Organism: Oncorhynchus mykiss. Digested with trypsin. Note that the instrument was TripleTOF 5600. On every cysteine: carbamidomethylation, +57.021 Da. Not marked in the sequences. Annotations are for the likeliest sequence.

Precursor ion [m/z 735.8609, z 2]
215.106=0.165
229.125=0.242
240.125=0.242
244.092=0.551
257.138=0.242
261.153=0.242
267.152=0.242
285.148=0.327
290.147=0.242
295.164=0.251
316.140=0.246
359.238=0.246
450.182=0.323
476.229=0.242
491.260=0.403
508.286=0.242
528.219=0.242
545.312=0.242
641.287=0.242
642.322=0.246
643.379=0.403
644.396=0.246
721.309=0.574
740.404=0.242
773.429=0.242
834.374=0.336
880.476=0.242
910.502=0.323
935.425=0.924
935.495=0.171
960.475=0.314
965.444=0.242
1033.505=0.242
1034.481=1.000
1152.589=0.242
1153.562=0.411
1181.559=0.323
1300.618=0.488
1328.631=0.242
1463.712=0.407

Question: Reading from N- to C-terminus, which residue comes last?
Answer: It is lysine (K).

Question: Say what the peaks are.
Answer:
- 290.147: b3
- 721.309: y6
- 834.374: y7
- 935.425: y8
- 1034.481: y9
- 1181.559: y10
- 1328.631: y11

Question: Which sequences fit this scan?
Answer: AAFFVTLDDSEQK (99%)